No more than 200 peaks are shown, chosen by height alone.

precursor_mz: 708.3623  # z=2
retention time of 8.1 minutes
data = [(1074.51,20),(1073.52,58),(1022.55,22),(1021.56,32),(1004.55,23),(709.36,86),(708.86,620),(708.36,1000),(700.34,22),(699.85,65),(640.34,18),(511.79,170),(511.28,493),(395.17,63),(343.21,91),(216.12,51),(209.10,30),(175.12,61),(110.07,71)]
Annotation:
175.12	y1 +R
343.21	y3 +PA
640.34	y6 +PAE
1021.56	y9 +PQR
511.28	y9²⁺
209.10	b2 +HA
395.17	b4 +AD
1073.52	b10
699.85	precursor-NH3²⁺
708.36	precursor²⁺
110.07	H immonium
511.79	y9²⁺ M+1
708.86	precursor²⁺ M+1
709.36	precursor²⁺ M+2
Peptide matches: {"HAADPQRPAEPAR": "strong, 90%"}
PTMs: none
Calculated mass: 1414.7066 Da
Precursor error: +2.5 ppm
Explained intensity: 95%
Backbone bonds with an ion: 5 of 12
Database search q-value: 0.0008
Species: Frankia alni
Observed mass: 1414.710 Da
Stretches of unproven order: H1-A2, A3-D4, P5-R7, P8-E10, P11-A12

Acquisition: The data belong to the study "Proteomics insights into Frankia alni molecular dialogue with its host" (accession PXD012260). The sample originates from Frankia alni ACN14a. Experimental condition: strain: ACN14a. Protein digestion was performed with trypsin. The spectra were recorded on Q Exactive.